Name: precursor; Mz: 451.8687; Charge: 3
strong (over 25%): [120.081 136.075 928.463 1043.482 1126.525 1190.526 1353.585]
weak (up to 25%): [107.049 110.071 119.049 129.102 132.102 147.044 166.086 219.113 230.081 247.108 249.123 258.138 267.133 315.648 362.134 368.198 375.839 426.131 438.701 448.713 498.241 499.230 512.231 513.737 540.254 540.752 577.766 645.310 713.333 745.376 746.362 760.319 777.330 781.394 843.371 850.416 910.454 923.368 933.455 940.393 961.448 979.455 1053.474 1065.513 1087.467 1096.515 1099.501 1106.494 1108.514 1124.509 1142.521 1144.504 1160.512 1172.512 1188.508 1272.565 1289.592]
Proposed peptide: YM[+15.9949]DSRRDFTF
Chance of being right: 0.99
PTMs: oxidation on M2; Formula: C59H84N16O19S; Monoisotopic mass: 1352.5819 Da; Mass error: +1.7 ppm; Matched intensity: 67%; Bonds covered: 6 of 9; From protein: Lysosomal alpha-glucosidase (GAA, P10253); Location: 407-416; Species: Homo sapiens; Neutral mass: 1352.584 Da; Order taken from the database: S4-D7
Peak assignments:
120.08: imm F
136.08: imm Y
166.09: y1
247.11: b2-CH4SO
249.12: y2-H2O
267.13: y2
362.13: b3-CH4SO
426.13: b3
513.74: y8-NH3++
910.45: y7-H2O
923.37: b7-NH3
928.46: y7
940.39: b7
1043.48: y8
1087.47: b8
1124.51: b9-CH4SO
1126.53: y9-CH4SO
1160.51: a9
1172.51: y9-H2O
1188.51: b9
1190.53: y9
1353.59: parent

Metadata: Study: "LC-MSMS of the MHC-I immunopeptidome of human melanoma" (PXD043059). The specimen is from Homo sapiens. The sample: extract: MHC class I immunoprecipitated peptides. Was there a digestion step? No, the peptides were measured without protease treatment. Tandem mass spectra were obtained on orbitrap.